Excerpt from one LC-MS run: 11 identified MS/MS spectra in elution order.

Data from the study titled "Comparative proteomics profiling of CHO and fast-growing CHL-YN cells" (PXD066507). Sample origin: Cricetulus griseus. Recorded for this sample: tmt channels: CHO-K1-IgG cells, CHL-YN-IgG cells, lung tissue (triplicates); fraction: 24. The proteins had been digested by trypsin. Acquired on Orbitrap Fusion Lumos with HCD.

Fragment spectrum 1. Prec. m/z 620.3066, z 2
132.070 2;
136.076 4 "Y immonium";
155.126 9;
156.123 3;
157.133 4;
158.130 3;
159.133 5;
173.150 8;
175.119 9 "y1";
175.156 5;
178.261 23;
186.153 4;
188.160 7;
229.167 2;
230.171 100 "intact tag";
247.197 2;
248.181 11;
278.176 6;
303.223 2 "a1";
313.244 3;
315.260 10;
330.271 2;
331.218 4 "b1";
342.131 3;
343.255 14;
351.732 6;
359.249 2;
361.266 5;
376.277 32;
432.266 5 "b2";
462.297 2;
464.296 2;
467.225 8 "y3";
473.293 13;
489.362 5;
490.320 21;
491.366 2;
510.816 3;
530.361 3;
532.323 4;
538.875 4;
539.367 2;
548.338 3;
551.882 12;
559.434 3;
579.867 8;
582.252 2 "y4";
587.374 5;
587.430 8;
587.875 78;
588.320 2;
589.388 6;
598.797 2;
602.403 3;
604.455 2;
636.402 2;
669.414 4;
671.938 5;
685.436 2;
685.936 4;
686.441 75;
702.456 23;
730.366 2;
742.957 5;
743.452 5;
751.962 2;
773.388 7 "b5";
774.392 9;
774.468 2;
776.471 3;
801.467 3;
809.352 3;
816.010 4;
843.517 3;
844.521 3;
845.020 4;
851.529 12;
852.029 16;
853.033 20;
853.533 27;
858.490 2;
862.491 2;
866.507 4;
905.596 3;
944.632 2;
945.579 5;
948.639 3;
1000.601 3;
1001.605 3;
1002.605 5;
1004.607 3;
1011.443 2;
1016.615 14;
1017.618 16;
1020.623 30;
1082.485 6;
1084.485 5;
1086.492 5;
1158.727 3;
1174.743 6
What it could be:
* (tmt)-TTPEDYER [0.90]
Bonds covered: 5 of 7
Probable co-eluting peptide: (tmt)-K(tmt)DK(tmt)DPVNK(tmt) (3+), giving y1 376.277, y2 490.320, y3 589.388, y4 686.441, b2 702.456, y5 801.467, y6 1158.727, b4 1174.743

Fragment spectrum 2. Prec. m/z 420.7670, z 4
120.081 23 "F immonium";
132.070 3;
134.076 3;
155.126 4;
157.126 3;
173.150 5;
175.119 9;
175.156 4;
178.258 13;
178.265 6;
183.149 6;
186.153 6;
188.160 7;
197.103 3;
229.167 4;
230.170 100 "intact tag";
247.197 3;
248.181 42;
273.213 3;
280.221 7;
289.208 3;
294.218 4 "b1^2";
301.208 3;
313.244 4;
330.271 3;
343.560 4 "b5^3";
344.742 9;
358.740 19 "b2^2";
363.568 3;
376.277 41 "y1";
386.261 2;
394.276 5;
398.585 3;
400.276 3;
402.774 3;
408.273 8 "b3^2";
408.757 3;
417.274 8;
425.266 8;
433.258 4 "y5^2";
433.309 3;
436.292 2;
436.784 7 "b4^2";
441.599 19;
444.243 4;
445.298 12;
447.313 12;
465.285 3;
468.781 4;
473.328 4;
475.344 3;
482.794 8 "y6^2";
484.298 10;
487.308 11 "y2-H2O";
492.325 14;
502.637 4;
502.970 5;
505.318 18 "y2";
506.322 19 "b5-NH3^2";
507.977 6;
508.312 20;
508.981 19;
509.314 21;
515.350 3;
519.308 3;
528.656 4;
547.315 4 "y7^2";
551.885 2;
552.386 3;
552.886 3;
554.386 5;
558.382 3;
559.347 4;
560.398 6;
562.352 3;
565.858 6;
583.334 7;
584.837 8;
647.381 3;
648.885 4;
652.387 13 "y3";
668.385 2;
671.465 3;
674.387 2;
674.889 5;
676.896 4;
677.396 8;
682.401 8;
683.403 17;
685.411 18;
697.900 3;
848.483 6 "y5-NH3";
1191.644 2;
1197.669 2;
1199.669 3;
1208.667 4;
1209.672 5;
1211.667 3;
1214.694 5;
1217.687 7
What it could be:
* (tmt)-K(tmt)EVGRFEK(tmt) [0.99]
Bonds covered: 7 of 7

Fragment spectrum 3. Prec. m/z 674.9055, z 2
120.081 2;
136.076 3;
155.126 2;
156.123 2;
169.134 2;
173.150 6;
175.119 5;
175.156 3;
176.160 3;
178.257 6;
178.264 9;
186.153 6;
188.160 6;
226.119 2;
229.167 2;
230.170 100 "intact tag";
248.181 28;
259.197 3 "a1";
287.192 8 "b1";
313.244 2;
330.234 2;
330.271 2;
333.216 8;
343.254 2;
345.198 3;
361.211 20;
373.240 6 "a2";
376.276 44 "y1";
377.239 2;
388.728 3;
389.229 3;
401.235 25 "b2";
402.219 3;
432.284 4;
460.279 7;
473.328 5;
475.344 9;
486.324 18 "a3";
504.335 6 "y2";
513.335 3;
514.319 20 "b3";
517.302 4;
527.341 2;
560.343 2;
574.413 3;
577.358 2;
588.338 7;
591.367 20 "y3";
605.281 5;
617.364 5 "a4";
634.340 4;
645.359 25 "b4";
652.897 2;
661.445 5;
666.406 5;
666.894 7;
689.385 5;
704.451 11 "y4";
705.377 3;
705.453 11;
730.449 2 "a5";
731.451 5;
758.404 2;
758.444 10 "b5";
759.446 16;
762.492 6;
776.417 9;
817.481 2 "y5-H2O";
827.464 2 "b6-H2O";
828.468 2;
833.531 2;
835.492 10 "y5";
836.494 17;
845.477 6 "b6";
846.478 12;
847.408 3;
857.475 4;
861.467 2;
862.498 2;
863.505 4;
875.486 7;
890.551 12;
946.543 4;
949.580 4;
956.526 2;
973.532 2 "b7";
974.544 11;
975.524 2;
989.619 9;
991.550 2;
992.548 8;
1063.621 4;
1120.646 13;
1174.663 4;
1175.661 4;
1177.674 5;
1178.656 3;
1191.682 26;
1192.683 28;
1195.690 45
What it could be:
* (tmt)-GNIMLSQK(tmt) [0.99]
Bonds covered: 7 of 7

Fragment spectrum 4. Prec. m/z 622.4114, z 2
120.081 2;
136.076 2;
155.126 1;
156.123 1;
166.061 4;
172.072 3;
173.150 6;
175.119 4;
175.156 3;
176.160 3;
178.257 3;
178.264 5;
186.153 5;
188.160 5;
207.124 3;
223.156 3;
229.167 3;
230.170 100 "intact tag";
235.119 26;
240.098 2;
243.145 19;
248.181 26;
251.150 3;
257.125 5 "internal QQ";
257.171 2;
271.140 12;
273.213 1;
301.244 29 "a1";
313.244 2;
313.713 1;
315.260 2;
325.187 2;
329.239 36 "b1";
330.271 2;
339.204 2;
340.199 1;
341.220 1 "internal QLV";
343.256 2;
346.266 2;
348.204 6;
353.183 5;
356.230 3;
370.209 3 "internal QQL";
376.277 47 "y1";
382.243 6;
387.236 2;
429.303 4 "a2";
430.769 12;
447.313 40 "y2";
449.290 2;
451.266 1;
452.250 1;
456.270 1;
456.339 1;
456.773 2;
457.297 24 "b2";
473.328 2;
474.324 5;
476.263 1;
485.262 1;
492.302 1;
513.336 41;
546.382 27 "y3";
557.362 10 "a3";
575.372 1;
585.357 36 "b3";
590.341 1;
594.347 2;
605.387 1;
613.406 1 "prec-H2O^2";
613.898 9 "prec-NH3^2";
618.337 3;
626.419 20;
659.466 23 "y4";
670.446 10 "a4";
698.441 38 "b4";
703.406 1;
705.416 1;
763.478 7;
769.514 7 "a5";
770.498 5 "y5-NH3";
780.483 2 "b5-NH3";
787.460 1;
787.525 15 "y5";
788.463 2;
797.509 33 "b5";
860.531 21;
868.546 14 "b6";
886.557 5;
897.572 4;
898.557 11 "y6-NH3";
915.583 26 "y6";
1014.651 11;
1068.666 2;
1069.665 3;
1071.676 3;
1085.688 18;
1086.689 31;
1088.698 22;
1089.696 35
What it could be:
* (tmt)-VQQLVAK(tmt) [0.99]
Bonds covered: 6 of 6

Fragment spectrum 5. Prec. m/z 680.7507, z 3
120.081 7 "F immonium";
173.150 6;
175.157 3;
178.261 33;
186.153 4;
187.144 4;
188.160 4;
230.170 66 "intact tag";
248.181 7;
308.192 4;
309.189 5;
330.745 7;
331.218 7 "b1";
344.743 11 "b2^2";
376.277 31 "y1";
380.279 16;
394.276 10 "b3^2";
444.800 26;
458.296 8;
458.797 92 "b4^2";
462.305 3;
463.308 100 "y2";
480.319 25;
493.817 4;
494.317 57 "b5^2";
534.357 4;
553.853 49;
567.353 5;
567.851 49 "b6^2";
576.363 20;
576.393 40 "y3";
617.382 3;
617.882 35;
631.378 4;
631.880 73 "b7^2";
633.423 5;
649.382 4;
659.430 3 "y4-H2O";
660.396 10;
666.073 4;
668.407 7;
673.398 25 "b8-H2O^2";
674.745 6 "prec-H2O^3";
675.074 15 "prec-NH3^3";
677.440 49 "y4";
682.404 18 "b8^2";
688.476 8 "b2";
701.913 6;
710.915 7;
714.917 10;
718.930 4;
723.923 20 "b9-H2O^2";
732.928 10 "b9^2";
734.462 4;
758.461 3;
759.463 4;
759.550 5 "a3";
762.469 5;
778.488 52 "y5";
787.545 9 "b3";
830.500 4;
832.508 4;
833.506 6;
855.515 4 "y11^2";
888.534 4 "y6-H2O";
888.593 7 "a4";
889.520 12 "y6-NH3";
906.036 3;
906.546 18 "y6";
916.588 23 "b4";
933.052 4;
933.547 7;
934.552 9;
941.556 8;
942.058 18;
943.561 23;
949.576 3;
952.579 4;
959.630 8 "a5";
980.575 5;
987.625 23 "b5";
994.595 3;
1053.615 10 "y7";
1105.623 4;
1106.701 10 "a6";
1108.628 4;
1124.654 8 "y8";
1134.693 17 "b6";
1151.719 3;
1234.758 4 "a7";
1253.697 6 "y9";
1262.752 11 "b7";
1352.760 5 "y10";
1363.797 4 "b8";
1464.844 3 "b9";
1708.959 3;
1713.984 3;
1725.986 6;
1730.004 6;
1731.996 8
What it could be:
* (tmt)-TK(tmt)VEAFQTTISK(tmt) [0.99]
Bonds covered: 11 of 11

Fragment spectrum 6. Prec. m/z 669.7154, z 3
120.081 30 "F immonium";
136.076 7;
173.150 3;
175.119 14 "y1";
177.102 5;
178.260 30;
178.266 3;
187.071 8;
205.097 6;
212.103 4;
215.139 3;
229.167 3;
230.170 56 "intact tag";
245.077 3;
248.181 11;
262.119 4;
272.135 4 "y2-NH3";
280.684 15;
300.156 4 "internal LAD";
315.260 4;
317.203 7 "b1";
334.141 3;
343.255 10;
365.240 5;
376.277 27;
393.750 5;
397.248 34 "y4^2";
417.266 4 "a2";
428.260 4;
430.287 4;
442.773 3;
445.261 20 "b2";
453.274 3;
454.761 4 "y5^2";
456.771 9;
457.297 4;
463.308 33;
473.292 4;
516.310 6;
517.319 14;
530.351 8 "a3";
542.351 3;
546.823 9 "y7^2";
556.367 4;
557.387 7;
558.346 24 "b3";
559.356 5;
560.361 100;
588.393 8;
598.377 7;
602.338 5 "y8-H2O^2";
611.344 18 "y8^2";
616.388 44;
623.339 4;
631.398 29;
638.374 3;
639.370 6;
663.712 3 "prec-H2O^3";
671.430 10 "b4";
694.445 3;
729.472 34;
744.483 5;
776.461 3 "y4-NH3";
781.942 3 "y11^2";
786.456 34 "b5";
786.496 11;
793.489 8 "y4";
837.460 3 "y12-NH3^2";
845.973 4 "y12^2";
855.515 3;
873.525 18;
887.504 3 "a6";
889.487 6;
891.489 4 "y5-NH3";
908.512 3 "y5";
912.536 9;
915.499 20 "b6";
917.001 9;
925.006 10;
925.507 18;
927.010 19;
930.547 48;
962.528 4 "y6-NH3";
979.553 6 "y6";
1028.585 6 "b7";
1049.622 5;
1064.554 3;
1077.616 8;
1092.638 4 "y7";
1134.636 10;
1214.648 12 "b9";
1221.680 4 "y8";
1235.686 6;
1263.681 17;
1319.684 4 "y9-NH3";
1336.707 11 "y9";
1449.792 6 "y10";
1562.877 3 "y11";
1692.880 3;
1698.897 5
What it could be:
* (tmt)-SQLIDELADK(tmt)FNR [0.99]
Bonds covered: 10 of 12
Probable co-eluting peptide: (tmt)-LSSVLGSGFGELAPSK(tmt) (3+), giving y1 376.277, b2 430.287, y2 463.308, b3 517.319, y3 560.361, b4 616.388, y4 631.398, b5 729.472, y5 744.483, b6 786.496, b7 873.525, b8 930.547, b9 1077.616, b10 1134.636, b11 1263.681

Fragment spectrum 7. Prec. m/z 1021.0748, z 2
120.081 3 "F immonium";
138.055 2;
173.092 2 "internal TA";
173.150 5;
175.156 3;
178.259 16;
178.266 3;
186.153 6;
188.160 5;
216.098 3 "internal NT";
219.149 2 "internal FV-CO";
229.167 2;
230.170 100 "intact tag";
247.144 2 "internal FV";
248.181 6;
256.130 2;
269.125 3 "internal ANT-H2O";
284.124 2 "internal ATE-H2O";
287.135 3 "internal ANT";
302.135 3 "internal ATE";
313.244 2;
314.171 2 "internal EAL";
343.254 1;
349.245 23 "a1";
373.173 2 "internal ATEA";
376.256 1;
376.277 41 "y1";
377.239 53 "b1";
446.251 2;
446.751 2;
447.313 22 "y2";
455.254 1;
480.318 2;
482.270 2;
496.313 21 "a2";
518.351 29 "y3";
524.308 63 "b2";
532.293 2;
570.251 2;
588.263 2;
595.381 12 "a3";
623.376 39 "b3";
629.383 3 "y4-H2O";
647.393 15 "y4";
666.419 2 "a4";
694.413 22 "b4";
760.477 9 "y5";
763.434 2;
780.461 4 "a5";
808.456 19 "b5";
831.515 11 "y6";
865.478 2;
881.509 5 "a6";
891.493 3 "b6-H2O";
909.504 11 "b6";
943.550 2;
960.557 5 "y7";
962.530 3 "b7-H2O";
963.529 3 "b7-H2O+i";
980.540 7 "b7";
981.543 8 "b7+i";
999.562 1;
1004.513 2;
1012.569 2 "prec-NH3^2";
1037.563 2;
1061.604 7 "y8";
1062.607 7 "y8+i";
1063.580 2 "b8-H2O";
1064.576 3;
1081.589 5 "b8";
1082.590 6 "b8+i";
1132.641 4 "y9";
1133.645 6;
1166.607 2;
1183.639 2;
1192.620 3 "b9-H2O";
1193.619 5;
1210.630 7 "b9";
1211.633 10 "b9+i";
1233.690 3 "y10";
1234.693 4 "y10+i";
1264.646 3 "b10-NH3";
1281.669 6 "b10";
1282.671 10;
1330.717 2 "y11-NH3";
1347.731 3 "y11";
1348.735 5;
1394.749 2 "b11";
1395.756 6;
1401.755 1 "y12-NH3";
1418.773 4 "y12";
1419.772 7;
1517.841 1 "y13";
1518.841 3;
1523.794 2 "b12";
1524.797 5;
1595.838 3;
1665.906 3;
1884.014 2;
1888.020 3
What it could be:
* (tmt)-FFVANTATEALEAAK(tmt) [0.99]
Bonds covered: 14 of 14

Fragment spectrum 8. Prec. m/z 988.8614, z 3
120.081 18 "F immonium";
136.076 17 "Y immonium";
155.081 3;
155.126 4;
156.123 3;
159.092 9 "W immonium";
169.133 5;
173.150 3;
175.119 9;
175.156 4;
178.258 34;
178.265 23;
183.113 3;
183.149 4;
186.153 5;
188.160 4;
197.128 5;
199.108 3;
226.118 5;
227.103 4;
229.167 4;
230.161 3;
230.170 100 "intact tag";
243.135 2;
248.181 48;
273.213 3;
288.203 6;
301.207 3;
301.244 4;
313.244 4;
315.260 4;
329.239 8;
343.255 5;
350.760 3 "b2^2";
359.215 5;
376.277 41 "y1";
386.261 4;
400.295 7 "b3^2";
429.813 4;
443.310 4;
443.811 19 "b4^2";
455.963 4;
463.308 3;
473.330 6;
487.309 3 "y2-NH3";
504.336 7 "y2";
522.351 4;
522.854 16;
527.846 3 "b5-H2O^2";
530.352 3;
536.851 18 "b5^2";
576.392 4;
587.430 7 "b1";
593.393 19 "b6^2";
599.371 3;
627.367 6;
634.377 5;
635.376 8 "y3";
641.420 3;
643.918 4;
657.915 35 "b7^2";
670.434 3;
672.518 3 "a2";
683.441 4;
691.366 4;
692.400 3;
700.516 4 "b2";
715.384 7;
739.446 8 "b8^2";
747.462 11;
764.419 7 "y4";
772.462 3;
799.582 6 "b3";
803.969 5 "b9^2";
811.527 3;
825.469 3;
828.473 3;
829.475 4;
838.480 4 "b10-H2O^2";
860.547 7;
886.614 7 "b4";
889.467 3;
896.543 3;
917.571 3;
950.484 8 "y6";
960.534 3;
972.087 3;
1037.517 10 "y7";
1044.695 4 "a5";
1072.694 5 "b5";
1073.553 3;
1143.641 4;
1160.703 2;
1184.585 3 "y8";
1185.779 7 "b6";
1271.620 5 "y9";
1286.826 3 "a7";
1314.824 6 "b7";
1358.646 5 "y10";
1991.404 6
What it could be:
* (tmt)-K(tmt)IVSWLEYESSFSGEEMQK(tmt) [0.99]
Bonds covered: 17 of 18

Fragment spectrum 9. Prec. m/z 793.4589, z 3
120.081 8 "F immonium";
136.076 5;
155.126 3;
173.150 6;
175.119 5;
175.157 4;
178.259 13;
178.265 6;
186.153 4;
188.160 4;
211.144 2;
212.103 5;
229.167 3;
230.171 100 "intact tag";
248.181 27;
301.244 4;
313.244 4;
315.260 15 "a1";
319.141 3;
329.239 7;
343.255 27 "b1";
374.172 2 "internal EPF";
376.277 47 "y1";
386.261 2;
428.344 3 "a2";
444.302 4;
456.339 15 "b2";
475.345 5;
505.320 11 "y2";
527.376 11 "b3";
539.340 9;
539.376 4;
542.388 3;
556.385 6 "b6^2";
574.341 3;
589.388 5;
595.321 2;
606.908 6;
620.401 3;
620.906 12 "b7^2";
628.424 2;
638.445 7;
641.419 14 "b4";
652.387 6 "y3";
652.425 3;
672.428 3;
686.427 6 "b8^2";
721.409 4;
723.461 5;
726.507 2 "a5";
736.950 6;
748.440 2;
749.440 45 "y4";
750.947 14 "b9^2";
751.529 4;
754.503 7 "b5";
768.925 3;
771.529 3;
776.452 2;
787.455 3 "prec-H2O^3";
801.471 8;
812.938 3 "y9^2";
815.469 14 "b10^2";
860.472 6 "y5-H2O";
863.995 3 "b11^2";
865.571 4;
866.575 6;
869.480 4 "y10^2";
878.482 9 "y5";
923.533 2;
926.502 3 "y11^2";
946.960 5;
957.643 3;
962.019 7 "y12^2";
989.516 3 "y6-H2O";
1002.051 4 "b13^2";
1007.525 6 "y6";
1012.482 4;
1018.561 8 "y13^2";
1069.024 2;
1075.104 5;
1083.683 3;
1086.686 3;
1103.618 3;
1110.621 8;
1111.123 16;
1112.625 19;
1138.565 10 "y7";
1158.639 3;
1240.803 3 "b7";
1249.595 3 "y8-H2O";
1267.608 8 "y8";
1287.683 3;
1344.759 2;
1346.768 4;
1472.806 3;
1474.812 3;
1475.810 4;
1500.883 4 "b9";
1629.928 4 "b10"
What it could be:
* (tmt)-LLANLK(tmt)EMEEPFEK(tmt) [0.99]
Bonds covered: 13 of 13

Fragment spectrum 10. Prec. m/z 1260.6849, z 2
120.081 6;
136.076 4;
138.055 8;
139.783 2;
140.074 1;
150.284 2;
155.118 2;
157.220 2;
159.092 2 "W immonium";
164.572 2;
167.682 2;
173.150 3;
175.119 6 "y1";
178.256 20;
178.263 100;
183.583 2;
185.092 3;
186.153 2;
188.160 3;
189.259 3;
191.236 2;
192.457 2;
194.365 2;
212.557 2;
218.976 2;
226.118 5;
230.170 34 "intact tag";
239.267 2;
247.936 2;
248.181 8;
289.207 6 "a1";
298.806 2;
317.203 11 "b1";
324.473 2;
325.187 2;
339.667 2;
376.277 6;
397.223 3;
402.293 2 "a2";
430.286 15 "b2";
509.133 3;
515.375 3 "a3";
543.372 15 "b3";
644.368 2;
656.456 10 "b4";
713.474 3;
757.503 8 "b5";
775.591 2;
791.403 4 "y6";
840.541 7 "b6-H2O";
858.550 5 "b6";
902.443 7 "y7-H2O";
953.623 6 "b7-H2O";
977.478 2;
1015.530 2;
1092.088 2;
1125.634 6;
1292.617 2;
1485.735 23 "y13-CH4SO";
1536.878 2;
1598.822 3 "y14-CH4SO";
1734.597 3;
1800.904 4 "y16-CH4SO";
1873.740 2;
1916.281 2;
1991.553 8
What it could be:
* (tmt)-SLLLTTIPQIGSM(ox)EWSETLR [0.90]
Bonds covered: 8 of 19

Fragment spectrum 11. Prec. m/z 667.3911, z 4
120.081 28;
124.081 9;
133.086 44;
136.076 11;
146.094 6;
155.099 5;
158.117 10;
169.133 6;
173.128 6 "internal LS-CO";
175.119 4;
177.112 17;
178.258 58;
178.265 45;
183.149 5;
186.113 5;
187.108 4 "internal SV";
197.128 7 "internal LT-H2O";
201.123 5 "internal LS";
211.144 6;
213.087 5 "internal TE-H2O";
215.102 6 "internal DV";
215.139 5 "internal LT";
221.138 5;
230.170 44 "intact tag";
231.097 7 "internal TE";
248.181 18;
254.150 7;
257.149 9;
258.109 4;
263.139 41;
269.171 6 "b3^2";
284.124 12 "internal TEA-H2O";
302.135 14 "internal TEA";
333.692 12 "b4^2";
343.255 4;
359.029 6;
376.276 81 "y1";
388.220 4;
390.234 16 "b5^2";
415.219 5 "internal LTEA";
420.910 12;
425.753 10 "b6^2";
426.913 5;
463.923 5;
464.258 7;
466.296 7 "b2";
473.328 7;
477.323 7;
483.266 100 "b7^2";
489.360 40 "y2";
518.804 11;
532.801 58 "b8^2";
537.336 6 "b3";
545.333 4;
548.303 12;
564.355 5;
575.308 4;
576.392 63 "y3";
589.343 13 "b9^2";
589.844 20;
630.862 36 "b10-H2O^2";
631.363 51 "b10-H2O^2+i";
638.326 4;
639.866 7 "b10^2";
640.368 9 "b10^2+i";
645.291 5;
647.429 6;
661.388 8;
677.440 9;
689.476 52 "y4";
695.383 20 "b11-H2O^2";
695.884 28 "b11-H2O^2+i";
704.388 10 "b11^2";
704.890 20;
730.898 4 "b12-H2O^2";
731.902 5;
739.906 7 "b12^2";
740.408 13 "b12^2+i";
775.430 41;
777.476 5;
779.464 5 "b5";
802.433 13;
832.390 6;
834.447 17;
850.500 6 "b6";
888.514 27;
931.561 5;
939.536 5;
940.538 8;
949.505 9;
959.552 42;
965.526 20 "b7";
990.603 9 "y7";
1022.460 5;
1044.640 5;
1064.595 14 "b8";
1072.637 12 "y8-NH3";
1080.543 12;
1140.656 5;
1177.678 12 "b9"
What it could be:
* (tmt)-VHAELADVLTEAVVDSVLSIK(tmt) [0.99]
Bonds covered: 16 of 20